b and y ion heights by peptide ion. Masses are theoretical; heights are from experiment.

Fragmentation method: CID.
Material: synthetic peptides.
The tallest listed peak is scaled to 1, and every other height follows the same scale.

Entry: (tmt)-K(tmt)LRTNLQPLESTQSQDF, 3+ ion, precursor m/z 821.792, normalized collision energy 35
281.113: 0.016 [y2]
409.172: 0.016 [y3]
479.334: 0.031 [b4^2]
496.204: 0.047 [y4]
536.356: 0.031 [b5^2]
587.428: 0.016 [b1]
592.898: 0.109 [b6^2]
624.262: 0.031 [y5]
656.927: 1.000 [b7^2]
705.453: 0.062 [b8^2]
725.310: 0.078 [y6]
761.995: 0.406 [b9^2]
812.342: 0.094 [y7]
826.517: 0.250 [b10^2]
870.033: 0.234 [b11^2]
920.556: 0.250 [b12^2]
941.385: 0.016 [y8]
984.586: 0.890 [b13^2]
1028.102: 0.281 [b14^2]
1054.469: 0.016 [y9]
1092.131: 0.266 [b15^2]
1149.645: 0.094 [b16^2]
1151.521: 0.203 [y10]
1279.580: 0.016 [y11]
1312.847: 0.016 [b7]

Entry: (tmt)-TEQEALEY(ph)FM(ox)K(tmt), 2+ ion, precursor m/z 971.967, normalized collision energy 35
331.218: 0.110 [b1]
376.276: 0.730 [y1]
460.260: 0.450 [b2]
523.311: 0.070 [y2]
588.319: 0.420 [b3]
670.380: 0.110 [y3]
717.362: 1.000 [b4]
742.341: 0.060 [y9^2]
788.399: 0.790 [b5]
806.862: 0.030 [y10^2]
901.483: 0.960 [b6]
913.409: 0.630 [y4]
1030.525: 0.660 [b7]
1042.452: 0.090 [y5]
1155.536: 0.390 [y6]
1226.573: 0.550 [y7]
1273.555: 0.420 [b8]
1355.616: 0.120 [y8]
1420.624: 0.180 [b9]
1483.674: 0.020 [y9]
1567.659: 0.230 [b10]
1612.717: 0.090 [y10]

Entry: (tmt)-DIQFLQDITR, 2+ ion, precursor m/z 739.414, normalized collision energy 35
276.167: 0.030 [y2]
345.197: 0.450 [b1]
389.251: 0.720 [y3]
458.281: 0.190 [b2]
504.278: 0.110 [y4]
586.340: 0.430 [b3]
632.336: 0.100 [y5]
733.408: 0.120 [b4]
745.420: 0.080 [y6]
846.492: 0.300 [b5]
892.489: 0.240 [y7]
974.551: 0.170 [b6]
1020.547: 0.240 [y8]
1089.578: 1.000 [b7]
1133.631: 0.380 [y9]
1202.662: 0.130 [b8]
1303.710: 0.100 [b9]

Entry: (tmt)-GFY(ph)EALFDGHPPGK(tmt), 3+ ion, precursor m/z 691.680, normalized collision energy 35
217.152: 0.010 [y2^2]
265.679: 0.060 [y3^2]
287.192: 0.020 [b1]
314.205: 0.240 [y4^2]
376.276: 0.690 [y1]
382.734: 0.020 [y5^2]
411.245: 0.080 [y6^2]
433.297: 0.120 [y2]
434.260: 0.030 [b2]
468.759: 0.030 [y7^2]
530.350: 0.250 [y3]
542.293: 0.070 [y8^2]
598.835: 0.050 [y9^2]
627.403: 1.000 [y4]
634.353: 0.130 [y10^2]
677.290: 0.210 [b3]
698.875: 0.030 [y11^2]
723.818: 0.230 [b10^2]
764.462: 0.020 [y5]
772.345: 0.060 [b11^2]
806.332: 0.080 [b4]
820.871: 0.040 [b12^2]
821.483: 0.040 [y6]
849.382: 0.060 [b13^2]
877.369: 0.100 [b5]
893.924: 0.210 [y13^2]
936.510: 0.030 [y7]
990.453: 0.160 [b6]
1083.578: 0.020 [y8]
1137.522: 0.090 [b7]
1252.549: 0.120 [b8]
1309.570: 0.130 [b9]
1446.629: 0.040 [b10]

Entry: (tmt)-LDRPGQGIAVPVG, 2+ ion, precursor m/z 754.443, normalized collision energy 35
272.160: 0.110 [y3]
343.254: 0.020 [b1]
371.229: 0.010 [y4]
458.281: 0.110 [b2]
477.272: 0.020 [b7^2]
533.814: 0.100 [b8^2]
555.350: 0.070 [y6]
569.333: 0.580 [b9^2]
614.382: 0.040 [b3]
618.867: 1.000 [b10^2]
667.393: 0.200 [b11^2]
716.927: 0.360 [b12^2]
894.504: 0.020 [y10]
896.515: 0.010 [b6]
1050.605: 0.160 [y11]
1066.621: 0.040 [b8]
1137.658: 0.100 [b9]
1165.632: 0.030 [y12]
1236.726: 0.600 [b10]